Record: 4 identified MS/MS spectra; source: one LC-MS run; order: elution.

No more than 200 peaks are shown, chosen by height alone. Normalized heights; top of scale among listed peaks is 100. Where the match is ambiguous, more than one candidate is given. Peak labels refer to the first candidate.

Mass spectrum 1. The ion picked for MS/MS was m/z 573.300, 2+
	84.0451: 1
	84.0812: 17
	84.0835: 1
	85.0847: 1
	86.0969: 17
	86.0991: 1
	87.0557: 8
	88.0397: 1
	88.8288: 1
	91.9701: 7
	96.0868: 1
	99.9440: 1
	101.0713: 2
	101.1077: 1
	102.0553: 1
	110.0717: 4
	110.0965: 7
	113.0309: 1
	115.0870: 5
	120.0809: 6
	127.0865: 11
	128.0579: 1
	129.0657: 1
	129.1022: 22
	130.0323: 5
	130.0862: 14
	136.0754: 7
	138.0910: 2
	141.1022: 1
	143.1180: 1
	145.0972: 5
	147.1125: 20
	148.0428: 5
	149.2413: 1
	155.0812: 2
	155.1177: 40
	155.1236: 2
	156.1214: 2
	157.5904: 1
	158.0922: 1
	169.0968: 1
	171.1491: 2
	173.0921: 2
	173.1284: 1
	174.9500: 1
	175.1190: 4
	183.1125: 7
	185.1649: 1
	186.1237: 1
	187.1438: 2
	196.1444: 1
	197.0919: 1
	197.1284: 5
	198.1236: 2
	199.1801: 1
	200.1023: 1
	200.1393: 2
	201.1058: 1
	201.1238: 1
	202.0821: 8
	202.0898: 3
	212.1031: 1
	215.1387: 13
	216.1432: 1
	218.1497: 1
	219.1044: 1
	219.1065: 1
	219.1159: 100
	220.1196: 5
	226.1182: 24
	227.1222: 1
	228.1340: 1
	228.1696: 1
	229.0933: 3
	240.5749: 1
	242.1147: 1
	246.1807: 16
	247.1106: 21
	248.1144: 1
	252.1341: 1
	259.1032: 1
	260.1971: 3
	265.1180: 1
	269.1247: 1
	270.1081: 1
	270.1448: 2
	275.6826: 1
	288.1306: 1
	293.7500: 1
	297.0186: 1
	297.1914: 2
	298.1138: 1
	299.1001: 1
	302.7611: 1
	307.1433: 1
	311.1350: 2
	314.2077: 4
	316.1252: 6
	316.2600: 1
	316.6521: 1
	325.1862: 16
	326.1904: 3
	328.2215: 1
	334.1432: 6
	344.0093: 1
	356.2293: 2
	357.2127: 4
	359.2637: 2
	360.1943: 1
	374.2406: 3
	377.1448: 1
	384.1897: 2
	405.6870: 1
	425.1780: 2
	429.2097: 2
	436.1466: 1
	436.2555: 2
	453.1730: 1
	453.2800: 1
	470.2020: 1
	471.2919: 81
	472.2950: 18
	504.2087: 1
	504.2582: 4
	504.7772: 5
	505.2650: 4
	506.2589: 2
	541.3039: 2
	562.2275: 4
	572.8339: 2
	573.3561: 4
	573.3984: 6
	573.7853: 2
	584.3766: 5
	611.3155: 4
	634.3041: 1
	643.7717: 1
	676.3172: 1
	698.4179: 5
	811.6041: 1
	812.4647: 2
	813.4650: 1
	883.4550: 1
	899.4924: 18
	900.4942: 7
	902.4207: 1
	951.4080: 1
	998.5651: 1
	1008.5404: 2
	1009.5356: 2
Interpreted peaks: Q-NH3 immonium 84.0451 | K-NH3 immonium 84.0812 | K-NH3 immonium 13C 85.0847 | L/I immonium 86.0969 | N immonium 87.0557 | Q immonium 101.0713 | K immonium 101.1077 | y1-H2O 129.1022 | y1-NH3 130.0862 | y1 147.1125 | b2-CH4SO 183.1125 | internal PQ-CO 198.1236 | internal NI-CO 200.1393 | internal SN 202.0821 | a2 219.1159 | a2 13C 220.1196 | internal PQ 226.1182 | internal PQ 13C 227.1222 | internal NI 228.1340 | y2-H2O 228.1696 | internal NN 229.0933 | y2 246.1807 | b2 247.1106 | b2 13C 248.1144 | b3-CH4SO 270.1448 | internal SNN-H2O 298.1138 | internal SNN 316.1252 | internal NIP 325.1862 | internal NIP 13C 326.1904 | b3 334.1432 | y3-H2O 356.2293 | y3-NH3 357.2127 | y3 374.2406 | b4-CH4SO 384.1897 | internal SNNI 429.2097 | y4-H2O 453.2800 | y4 471.2919 | y4 13C 472.2950 | prec-CH4SO++ 541.3039 | b5 562.2275 | y5 584.3766 | b6-CH4SO 611.3155 | y6 698.4179 | y7 812.4647 | y7 13C 813.4650 | y8 899.4924 | y8 13C 900.4942 | y9 998.5651
Best match: M[+15.9949]VSNNIPQVK (probable, 90%)
Theoretical neutral mass: 1144.5910 Da

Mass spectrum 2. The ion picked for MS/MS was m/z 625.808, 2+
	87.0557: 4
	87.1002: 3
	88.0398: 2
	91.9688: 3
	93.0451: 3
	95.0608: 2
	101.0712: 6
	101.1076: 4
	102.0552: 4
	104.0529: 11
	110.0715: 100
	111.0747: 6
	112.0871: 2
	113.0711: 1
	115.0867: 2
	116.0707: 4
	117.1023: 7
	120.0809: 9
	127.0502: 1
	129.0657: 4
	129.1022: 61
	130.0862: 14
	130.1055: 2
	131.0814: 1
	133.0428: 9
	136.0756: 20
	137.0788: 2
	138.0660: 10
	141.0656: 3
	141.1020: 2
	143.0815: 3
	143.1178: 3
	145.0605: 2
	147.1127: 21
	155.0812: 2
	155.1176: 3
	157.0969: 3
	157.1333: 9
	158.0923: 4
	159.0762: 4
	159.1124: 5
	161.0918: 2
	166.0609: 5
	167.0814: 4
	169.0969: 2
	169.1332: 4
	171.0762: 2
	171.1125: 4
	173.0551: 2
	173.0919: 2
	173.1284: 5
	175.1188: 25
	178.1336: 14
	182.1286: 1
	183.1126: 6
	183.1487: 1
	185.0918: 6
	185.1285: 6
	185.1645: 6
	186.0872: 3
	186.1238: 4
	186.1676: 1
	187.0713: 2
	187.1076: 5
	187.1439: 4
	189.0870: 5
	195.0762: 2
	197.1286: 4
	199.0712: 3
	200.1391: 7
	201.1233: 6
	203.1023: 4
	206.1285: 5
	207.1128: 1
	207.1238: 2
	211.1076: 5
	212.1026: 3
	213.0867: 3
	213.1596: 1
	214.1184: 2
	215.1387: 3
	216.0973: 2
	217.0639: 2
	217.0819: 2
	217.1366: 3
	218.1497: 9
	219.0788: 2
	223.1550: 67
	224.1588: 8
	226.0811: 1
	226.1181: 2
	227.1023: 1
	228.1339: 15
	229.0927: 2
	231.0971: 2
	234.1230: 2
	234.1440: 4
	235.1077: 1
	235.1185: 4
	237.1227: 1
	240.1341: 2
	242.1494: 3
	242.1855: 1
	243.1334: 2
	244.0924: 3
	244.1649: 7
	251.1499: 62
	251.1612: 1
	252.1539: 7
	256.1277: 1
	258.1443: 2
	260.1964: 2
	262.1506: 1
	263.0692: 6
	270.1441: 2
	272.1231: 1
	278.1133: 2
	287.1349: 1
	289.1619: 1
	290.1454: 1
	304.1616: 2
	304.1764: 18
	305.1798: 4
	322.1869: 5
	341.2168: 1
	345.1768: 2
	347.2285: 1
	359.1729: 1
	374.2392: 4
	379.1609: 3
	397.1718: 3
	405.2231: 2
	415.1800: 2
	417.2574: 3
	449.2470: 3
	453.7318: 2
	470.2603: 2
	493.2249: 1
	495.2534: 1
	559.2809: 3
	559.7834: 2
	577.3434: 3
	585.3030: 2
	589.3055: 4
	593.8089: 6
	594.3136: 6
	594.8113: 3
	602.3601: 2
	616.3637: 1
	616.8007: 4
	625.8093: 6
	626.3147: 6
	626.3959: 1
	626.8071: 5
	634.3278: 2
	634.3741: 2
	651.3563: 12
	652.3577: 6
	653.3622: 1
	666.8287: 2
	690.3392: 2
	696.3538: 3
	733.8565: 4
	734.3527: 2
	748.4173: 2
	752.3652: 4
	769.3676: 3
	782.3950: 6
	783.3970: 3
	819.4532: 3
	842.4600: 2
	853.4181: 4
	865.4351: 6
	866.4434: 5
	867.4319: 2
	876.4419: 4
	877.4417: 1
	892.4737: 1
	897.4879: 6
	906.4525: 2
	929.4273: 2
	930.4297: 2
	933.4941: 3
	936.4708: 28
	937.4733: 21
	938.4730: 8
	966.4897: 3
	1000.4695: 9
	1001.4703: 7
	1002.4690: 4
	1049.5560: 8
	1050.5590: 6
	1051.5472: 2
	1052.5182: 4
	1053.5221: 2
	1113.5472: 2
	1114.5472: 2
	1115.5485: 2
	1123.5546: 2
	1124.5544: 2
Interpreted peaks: E immonium 102.0552 | M immonium 104.0529 | H immonium 110.0715 | H immonium 13C 111.0747 | R-NH3 immonium 112.0871 | y1-NH3 158.0923 | y1 175.1188 | a2 223.1550 | a2 13C 224.1588 | b2 251.1499 | b2 13C 252.1539 | y2-NH3 287.1349 | y2 304.1616 | b3-H2O 304.1764 | b3-H2O 13C 305.1798 | b3 322.1869 | b4-CH4SO 405.2231 | prec-CH4SO++ 593.8089 | prec-CH4SO++ 13C 594.3136 | prec-CH4SO++ 13C2 594.8113 | prec-H2O++ 616.8007 | prec++ 625.8093 | prec++ 13C 626.3147 | y5-NH3 634.3278 | y5 651.3563 | y5 13C 652.3577 | y5 13C2 653.3622 | y6 782.3950 | y6 13C 783.3970 | y7-CH4SO 865.4351 | y7-CH4SO 13C 866.4434 | y7 929.4273 | y7 13C 930.4297 | y8-CH4SO 936.4708 | y8-CH4SO 13C 937.4733 | y8-CH4SO 13C2 938.4730 | y8 1000.4695 | y8 13C 1001.4703 | y8 13C2 1002.4690 | y9-CH4SO 1049.5560 | y9-CH4SO 13C 1050.5590 | y9 1113.5472 | y9 13C 1114.5472 | y9 13C2 1115.5485
Best match: HLAM[+15.9949]MPHLER (probable, 90%)
Theoretical neutral mass: 1249.6060 Da

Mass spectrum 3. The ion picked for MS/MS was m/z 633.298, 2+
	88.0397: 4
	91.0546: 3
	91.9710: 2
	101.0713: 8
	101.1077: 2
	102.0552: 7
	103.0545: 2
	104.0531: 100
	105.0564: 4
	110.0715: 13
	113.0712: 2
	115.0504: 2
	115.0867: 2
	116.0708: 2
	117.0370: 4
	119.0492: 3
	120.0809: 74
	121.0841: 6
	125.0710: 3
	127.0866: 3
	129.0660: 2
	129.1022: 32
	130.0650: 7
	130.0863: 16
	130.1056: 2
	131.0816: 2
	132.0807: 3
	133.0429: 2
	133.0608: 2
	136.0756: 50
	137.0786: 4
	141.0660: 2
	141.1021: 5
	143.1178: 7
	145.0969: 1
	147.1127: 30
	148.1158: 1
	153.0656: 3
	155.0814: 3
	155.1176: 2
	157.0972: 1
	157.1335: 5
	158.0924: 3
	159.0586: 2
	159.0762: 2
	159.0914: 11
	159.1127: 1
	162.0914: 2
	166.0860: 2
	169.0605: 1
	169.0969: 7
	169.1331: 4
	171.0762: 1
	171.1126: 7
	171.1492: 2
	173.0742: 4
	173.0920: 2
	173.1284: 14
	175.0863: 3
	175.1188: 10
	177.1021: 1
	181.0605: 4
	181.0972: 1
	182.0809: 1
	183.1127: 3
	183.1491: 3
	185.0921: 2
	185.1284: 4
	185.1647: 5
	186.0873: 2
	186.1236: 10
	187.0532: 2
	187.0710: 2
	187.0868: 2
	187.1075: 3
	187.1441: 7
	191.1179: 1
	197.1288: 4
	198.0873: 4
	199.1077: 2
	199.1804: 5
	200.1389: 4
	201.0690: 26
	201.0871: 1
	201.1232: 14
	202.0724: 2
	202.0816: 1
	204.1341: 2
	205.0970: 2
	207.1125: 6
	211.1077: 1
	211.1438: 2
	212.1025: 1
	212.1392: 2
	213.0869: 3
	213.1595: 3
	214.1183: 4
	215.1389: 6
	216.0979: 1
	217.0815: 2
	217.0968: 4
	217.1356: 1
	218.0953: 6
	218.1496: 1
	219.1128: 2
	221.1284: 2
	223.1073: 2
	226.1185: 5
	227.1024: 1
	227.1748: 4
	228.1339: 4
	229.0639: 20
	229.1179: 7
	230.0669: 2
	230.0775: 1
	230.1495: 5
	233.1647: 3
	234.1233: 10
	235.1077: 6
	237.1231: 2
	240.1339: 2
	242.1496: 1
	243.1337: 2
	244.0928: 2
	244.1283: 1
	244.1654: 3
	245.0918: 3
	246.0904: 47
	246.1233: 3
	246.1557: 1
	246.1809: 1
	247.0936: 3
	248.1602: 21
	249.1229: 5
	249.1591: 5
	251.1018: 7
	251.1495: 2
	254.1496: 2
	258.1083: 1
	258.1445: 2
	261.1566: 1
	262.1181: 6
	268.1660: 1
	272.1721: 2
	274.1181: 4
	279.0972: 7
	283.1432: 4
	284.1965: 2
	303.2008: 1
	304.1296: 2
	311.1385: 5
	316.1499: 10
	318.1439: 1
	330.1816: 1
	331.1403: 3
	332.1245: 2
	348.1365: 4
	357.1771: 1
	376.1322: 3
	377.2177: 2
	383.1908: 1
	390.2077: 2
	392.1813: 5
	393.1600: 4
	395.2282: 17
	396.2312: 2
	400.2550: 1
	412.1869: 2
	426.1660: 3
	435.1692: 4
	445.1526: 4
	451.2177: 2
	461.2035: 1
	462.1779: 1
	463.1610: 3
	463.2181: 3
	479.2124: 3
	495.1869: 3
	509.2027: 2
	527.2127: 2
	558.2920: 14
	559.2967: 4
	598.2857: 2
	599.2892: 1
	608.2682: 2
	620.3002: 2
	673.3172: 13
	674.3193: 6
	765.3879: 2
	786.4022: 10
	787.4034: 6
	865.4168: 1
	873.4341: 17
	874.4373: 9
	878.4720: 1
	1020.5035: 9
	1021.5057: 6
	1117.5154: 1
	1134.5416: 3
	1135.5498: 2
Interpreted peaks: D immonium 88.0397 | K immonium 101.1077 | M immonium 104.0531 | M immonium 13C 105.0564 | F immonium 120.0809 | F immonium 13C 121.0841 | y1-H2O 129.1022 | y1-NH3 130.0863 | y1-H2O 13C 130.1056 | Y immonium 136.0756 | Y immonium 13C 137.0786 | y1 147.1127 | y1 13C 148.1158 | internal SI-CO 173.1284 | internal SI-H2O 183.1127 | internal SI 201.1232 | internal FS-CO 207.1125 | internal FS-H2O 217.0968 | a2 218.0953 | internal FT-CO 221.1284 | b2-NH3 229.0639 | internal ID 229.1179 | b2-NH3 13C 230.0669 | y2-H2O 230.1495 | internal NF-CO 234.1233 | internal FS 235.1077 | b2 246.0904 | y2 248.1602 | internal FT 249.1229 | internal DY-CO 251.1018 | internal NF 262.1181 | internal DY 279.0972 | internal YF-CO 283.1432 | internal YF 311.1385 | internal SID 316.1499 | b3-NH3 376.1322 | y3-H2O 377.2177 | internal IDY 392.1813 | b3 393.1600 | y3 395.2282 | y3 13C 396.2312 | internal YFT 412.1869 | internal DYF 426.1660 | b4-H2O 462.1779 | b4-NH3 463.1610 | internal FSID 463.2181 | internal SIDY 479.2124 | internal DYFT 527.2127 | y4 558.2920 | y4 13C 559.2967 | y5 673.3172 | y5 13C 674.3193 | y6 786.4022 | y6 13C 787.4034 | y7 873.4341 | y7 13C 874.4373 | y8 1020.5035 | y8 13C 1021.5057 | y9-NH3 1117.5154 | y9 1134.5416 | y9 13C 1135.5498
Best match: MNFSIDYFTK (secure, 99%)
Theoretical neutral mass: 1264.5798 Da

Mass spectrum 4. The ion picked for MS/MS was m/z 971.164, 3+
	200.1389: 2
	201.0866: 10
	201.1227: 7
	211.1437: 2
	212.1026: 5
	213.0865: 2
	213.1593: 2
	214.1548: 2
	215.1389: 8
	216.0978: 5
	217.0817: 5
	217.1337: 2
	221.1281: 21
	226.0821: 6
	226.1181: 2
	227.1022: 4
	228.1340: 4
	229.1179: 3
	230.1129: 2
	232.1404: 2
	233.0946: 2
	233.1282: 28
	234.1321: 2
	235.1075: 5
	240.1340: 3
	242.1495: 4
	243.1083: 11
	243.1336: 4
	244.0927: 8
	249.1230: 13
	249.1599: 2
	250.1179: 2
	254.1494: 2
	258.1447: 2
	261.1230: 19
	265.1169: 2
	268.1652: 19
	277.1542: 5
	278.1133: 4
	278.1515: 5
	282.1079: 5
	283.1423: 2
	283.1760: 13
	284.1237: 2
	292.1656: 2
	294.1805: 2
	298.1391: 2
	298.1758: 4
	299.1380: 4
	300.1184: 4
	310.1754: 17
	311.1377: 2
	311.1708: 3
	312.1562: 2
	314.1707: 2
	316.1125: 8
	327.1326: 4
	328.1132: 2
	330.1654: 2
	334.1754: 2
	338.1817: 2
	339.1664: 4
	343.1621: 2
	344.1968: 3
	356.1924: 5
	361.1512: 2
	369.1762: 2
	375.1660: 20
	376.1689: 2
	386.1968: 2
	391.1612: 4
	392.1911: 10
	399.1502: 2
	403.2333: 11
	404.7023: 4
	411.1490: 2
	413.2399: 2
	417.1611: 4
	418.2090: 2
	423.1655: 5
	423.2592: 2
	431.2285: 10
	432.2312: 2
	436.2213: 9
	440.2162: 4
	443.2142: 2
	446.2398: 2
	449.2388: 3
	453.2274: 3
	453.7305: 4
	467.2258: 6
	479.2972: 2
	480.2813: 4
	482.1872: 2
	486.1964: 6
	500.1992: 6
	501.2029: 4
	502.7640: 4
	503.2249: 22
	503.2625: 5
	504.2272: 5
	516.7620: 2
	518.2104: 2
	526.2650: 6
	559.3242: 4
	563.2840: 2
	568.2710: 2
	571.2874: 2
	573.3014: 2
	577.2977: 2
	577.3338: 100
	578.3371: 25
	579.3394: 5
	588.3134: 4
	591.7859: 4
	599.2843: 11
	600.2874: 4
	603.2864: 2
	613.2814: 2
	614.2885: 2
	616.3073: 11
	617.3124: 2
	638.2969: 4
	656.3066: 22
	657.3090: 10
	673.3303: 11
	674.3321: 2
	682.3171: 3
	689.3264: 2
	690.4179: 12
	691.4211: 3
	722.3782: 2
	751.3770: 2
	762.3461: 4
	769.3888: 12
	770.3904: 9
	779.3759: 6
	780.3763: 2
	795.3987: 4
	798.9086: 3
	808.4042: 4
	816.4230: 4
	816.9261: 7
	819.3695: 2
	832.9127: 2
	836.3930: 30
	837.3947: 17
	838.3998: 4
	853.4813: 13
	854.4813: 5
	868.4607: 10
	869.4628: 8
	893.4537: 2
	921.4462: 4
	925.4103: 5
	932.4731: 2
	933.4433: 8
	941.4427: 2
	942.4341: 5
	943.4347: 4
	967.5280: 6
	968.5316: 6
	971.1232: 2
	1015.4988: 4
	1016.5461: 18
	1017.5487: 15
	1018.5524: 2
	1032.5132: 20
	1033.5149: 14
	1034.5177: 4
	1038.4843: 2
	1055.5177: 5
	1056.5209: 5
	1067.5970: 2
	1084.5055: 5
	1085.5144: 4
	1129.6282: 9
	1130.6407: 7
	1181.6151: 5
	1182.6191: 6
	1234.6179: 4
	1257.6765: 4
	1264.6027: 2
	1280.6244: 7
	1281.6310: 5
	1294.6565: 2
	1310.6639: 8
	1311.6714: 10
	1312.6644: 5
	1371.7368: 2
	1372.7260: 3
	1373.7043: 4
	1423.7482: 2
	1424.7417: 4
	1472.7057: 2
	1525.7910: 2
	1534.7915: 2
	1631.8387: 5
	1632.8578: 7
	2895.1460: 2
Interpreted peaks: a2 221.1281 | b2 249.1230 | internal IPG 268.1652 | internal PGK 283.1760 | y2-H2O 292.1656 | internal PVP 294.1805 | y2 310.1754 | internal GLY 334.1754 | internal NQL 356.1924 | internal PYN 375.1660 | internal PYN 13C 376.1689 | internal NEF 391.1612 | y3 423.2592 | internal YIPG 431.2285 | internal YIPG 13C 432.2312 | internal LYY 440.2162 | y4 480.2813 | internal PYNQ 503.2249 | internal PYNQ 13C 504.2272 | internal PGKNE 526.2650 | internal PVPYN 571.2874 | y5 577.3338 | y5 13C 578.3371 | y5 13C2 579.3394 | internal PYNQL 616.3073 | internal PYNQL 13C 617.3124 | internal PGKNEF 673.3303 | internal PGKNEF 13C 674.3321 | y6 690.4179 | y6 13C 691.4211 | internal PYNQLY 779.3759 | internal PYNQLY 13C 780.3763 | y13++ 816.4230 | y13++ 13C 816.9261 | y7 853.4813 | y7 13C 854.4813 | a8 893.4537 | b8 921.4462 | y8 1016.5461 | y8 13C 1017.5487 | y8 13C2 1018.5524 | b9 1084.5055 | b9 13C 1085.5144 | y9 1129.6282 | y9 13C 1130.6407 | y10 1257.6765 | b11 1280.6244 | b11 13C 1281.6310 | y11 1371.7368 | y23-H2O++ 1373.7043 | y12 1534.7915 | y13 1631.8387
Best match: FTPGKNEFYPVPYNQLYYIPGLYK (secure, 99%)
Theoretical neutral mass: 2910.4633 Da

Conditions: Proteolysis was carried out with trypsin. Instrument and fragmentation method: Q Exactive, HCD.